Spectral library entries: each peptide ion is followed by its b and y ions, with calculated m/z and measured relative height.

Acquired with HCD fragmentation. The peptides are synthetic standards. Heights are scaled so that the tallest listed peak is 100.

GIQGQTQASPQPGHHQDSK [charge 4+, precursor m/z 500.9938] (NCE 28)
- 1130.534	3 = y10
- 905.422	58 = y8
- 851.898	1 = y16²⁺
- 808.370	3 = y7
- 784.395	5 = b8
- 759.358	15 = y14²⁺
- 751.348	4 = y6
- 713.358	5 = b7
- 708.834	7 = y13²⁺
- 644.805	58 = y12²⁺
- 614.289	10 = y5
- 610.954	3 = y17³⁺
- 609.286	46 = y11²⁺
- 585.299	6 = b6
- 568.268	3 = y16³⁺
- 565.771	100 = y10²⁺
- 549.261	2 = y15³⁺
- 517.244	3 = y9²⁺
- 506.575	3 = y14³⁺
- 484.251	5 = b5
- 477.230	3 = y4
- 453.215	35 = y8²⁺
- 406.527	5 = y11³⁺
- 404.688	1 = y7²⁺
- 377.516	18 = y10³⁺
- 376.178	2 = y6²⁺
- 356.193	3 = b4
- 349.172	3 = y3
- 307.648	4 = y5²⁺
- 299.171	13 = b3
- 234.145	27 = y2
- 171.113	23 = b2
- 147.113	3 = y1

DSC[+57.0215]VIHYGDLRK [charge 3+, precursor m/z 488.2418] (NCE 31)
- 1100.621	1 = y9
- 1001.553	9 = y8
- 932.393	2 = b8
- 888.469	24 = y7
- 875.372	2 = b7
- 751.410	56 = y6
- 712.308	1 = b6
- 674.346	14 = y11²⁺
- 658.806	1 = b11²⁺
- 630.830	84 = y10²⁺
- 588.346	34 = y5
- 575.249	1 = b5
- 550.814	61 = y9²⁺
- 531.325	4 = y4
- 501.280	60 = y8²⁺
- 462.165	3 = b4
- 444.738	100 = y7²⁺
- 416.298	68 = y3
- 376.208	9 = y6²⁺
- 363.097	9 = b3
- 356.658	1 = b6²⁺
- 303.214	2 = y2
- 294.677	1 = y5²⁺
- 266.166	1 = y4²⁺
- 208.653	6 = y3²⁺
- 203.066	29 = b2
- 147.113	5 = y1

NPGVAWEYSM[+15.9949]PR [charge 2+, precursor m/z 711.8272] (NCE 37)
- 1211.551	5 = y10
- 1154.530	4 = y9
- 1055.462	31 = y8
- 984.424	23 = y7
- 798.345	29 = y6
- 669.302	33 = y5
- 625.309	5 = b6
- 506.239	16 = y4
- 439.230	9 = b5
- 419.207	5 = y3
- 368.193	13 = b4
- 272.172	25 = y2
- 269.124	54 = b3
- 212.103	100 = b2
- 175.119	23 = y1

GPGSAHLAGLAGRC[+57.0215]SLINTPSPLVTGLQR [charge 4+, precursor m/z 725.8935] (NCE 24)
- 1114.584	7 = b23²⁺
- 1067.621	27 = y10
- 1009.515	31 = b21²⁺
- 970.568	13 = y9
- 917.473	68 = b19²⁺
- 909.485	12 = b28³⁺
- 883.536	50 = y8
- 866.949	43 = b18²⁺
- 861.458	7 = b10
- 810.097	4 = b25³⁺
- 809.928	39 = b17²⁺
- 786.483	9 = y7
- 776.414	3 = b24³⁺
- 753.386	28 = b16²⁺
- 748.374	5 = b9
- 743.392	5 = b23³⁺
- 705.697	6 = b22³⁺
- 696.844	4 = b15²⁺
- 691.352	7 = b8
- 673.399	34 = y6
- 653.328	5 = b14²⁺
- 644.335	4 = b20³⁺
- 620.315	8 = b7
- 611.984	38 = b19³⁺
- 584.838	7 = y11²⁺
- 578.302	10 = b18³⁺
- 574.331	47 = y5
- 534.314	63 = y10²⁺
- 507.231	2 = b6
- 485.788	3 = y9²⁺
- 473.283	27 = y4
- 466.751	4 = b11²⁺
- 442.272	100 = y8²⁺
- 416.262	5 = y3
- 370.172	2 = b5
- 337.203	5 = y6²⁺
- 303.178	3 = y2
- 287.669	4 = y5²⁺
- 212.103	2 = b3
- 175.119	5 = y1
- 155.081	2 = b2

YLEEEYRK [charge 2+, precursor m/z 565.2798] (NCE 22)
- 983.447	7 = b7
- 966.489	9 = y7
- 853.405	100 = y6
- 724.362	35 = y5
- 664.282	5 = b5
- 595.320	21 = y4
- 535.240	8 = b4
- 492.227	6 = b7²⁺
- 483.748	40 = y7²⁺
- 466.277	16 = y3
- 427.206	40 = y6²⁺
- 406.197	17 = b3
- 362.685	1 = y5²⁺
- 303.214	5 = y2
- 277.155	76 = b2
- 147.113	8 = y1

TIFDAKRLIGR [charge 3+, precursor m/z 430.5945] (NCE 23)
- 594.864	3 = y10²⁺
- 538.322	100 = y9²⁺
- 529.821	2 = b9²⁺
- 464.788	5 = y8²⁺
- 458.309	1 = y4
- 416.737	1 = b7²⁺
- 407.275	4 = y7²⁺
- 371.756	1 = y6²⁺
- 362.207	1 = b3
- 307.708	1 = y5²⁺
- 215.139	9 = b2
- 175.119	1 = y1

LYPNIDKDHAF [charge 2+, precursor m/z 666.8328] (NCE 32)
- 1056.511	55 = y9
- 959.458	29 = y8
- 845.415	22 = y7
- 732.331	23 = y6
- 617.304	11 = y5
- 610.291	14 = y10²⁺
- 528.759	100 = y9²⁺
- 480.233	9 = y8²⁺
- 374.182	9 = y3
- 277.155	13 = b2
- 237.123	11 = y2
- 166.086	35 = y1